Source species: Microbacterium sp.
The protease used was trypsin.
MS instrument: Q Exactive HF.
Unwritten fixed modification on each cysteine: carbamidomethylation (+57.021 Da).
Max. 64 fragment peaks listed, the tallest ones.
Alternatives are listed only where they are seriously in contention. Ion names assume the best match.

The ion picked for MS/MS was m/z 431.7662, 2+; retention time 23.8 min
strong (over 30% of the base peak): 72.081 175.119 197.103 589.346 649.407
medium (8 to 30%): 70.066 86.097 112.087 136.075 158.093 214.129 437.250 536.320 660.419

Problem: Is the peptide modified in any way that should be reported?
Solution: No, nothing to report.

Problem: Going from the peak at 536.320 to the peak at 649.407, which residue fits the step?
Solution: Between the peaks lies a gap of 113.087, matching leucine or isoleucine (L/I), for which the residue mass is 113.084.

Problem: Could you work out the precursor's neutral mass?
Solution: From (m/z − 1.00728) × 2 we get 861.518 Da.

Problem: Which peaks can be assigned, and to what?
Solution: 175.119 (y1), 437.250 (y3), 536.320 (y4), 649.407 (y5), 214.129 (b2), 589.346 (b5), 158.093 (y1-17), 197.103 (b2-17), 72.081 (imm. V), 86.097 (imm. L/I), 112.087 (imm. R-17), 136.075 (imm. Y)

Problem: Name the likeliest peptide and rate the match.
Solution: GRIVYVR (high, 99%)

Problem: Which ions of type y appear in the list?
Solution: y1, y3, y4 and y5.